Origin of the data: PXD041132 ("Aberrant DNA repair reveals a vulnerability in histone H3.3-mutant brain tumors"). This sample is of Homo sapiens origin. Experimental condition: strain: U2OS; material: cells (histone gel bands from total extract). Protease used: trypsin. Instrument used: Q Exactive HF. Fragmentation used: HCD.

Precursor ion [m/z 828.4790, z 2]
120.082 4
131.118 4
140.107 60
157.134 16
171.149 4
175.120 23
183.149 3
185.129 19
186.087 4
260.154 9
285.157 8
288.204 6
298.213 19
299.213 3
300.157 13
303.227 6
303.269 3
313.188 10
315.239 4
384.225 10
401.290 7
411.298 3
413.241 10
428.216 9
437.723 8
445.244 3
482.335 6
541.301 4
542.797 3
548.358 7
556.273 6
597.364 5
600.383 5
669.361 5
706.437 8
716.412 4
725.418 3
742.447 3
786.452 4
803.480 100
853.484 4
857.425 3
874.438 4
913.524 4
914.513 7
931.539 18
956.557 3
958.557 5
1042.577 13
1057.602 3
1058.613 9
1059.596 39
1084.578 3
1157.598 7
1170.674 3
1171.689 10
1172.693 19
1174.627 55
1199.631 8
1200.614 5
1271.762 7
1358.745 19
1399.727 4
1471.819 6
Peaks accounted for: 175.120 -> y1 | 288.204 -> y2 | 401.290 -> y3 | 548.358 -> y4 | 803.480 -> y7 | 931.539 -> y8 | 1059.596 -> y9 | 1174.627 -> y10 | 1358.745 -> y11 | 1471.819 -> y12 | 185.129 -> b2 | 298.213 -> b3 | 482.335 -> b4 | 597.364 -> b5 | 725.418 -> b6 | 853.484 -> b7 | 786.452 -> y7-NH3 | 913.524 -> y8-H2O | 914.513 -> y8-NH3 | 1042.577 -> y9-NH3 | 1157.598 -> y10-NH3 | 157.134 -> a2 | 300.157 -> internal-K[+56.0262]D | 411.298 -> internal-LLK[+56.0262] | 413.241 -> internal-LK[+56.0262]D | 428.216 -> internal-K[+56.0262]DQ | 541.301 -> internal-LK[+56.0262]DQ | 556.273 -> internal-K[+56.0262]DQQ | 120.082 -> F immonium
Candidate sequences:
1. ALLK[+56.0262]DQQPGTFLLR (confidence 90%)
Modifications: propionylation on K4
Monoisotopic mass: 1654.9406 Da
Mass error: +1.7 ppm
Bond coverage: 10 of 13
Protein match: Signal transducer and activator of transcription 1-alpha/beta (STAT1, P42224)
Residues: 589-602